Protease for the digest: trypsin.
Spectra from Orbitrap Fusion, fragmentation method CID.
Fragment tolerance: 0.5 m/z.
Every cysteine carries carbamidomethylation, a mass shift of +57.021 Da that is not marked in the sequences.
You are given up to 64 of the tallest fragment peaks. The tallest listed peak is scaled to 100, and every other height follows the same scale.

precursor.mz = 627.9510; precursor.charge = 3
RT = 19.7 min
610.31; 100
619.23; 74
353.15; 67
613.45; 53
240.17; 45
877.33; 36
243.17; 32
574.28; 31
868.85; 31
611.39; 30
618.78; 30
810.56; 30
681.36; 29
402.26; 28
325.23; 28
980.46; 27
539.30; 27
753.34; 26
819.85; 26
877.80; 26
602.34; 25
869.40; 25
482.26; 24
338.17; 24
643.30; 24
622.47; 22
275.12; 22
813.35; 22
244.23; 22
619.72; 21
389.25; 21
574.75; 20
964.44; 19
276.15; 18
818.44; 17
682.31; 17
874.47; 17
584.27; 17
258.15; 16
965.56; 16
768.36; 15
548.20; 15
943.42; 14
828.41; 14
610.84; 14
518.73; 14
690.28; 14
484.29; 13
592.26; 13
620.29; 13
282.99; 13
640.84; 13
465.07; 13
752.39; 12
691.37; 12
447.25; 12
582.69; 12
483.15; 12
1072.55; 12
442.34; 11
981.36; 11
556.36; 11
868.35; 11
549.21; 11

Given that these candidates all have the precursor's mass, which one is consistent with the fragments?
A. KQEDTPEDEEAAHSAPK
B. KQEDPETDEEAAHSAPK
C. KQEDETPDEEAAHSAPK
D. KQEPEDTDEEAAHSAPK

The answer is A. The counts of b and y ions that match are 17 for A, 14 for B, 14 for C and 14 for D.

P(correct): 99%
Fragment assignments: y2 244.23 | y4 402.26 | y5 539.30 | y6 610.31 | y7 681.36 | y12++ 640.84 | y15++ 813.35 | y16++ 877.33 | b5 602.34 | b7 828.41 | b8 943.42 | b9 1072.55 | b15++ 819.85 | b16++ 868.85 | b2-NH3 240.17 | b5-H2O 584.27 | a5 574.28